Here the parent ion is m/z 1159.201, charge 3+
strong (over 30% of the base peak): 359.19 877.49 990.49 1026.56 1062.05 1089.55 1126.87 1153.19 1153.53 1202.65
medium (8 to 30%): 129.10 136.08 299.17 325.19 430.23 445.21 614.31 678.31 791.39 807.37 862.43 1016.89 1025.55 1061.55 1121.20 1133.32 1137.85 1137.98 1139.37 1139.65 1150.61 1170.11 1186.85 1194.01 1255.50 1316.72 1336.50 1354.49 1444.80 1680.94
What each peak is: 129.10 y1-H2O, 136.08 imm Y, 299.17 internal-VQA, 359.19 y3, 430.23 y4, 445.21 internal-PPYS, 614.31 y6-CH4SO, 678.31 y6, 791.39 y7, 807.37 b16-H3PO4 2+, 862.43 y8, 990.49 y9, 1025.55 y10-CH4SO, 1061.55 y19 2+, 1089.55 y10, 1139.37 b11, 1153.19 p-H2O 3+, 1153.53 p-NH3 3+, 1194.01 b22 2+, 1202.65 y11, 1336.50 b13-H2O
Putative IDs:
1) EASGGDS[Phospho]PKDDSKPPYSYAQLIVQAITM[Oxidation]APDK (65%)
2) EAS[Phospho]GGDSPKDDSKPPYSYAQLIVQAITM[Oxidation]APDK (20%)
The fragments leave the site open.
Source protein: Forkhead box protein K2 (FOXK2, Q01167)
Residues: 246-277
Species: Homo sapiens

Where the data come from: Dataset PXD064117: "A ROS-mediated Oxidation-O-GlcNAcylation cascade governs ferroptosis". Biological source: Homo sapiens. FOXK2 immunoprecipitates digested by S-Trap with trypsin/LysC; OGT gel bands in-gel trypsin digested, C8 ZipTip cleanup. nanoAcquity UPLC C18 nanoLC on Orbitrap Fusion Lumos; HCD-product-dependent EThcD for FOXK2, HCD for OGT. Sample details: material: immunoprecipitated FOXK2 protein; extract: FOXK2 immunoprecipitation, S-Trap digest. Enzymatic digestion was performed using trypsin. Data were collected with HCD fragmentation on Orbitrap Fusion Lumos.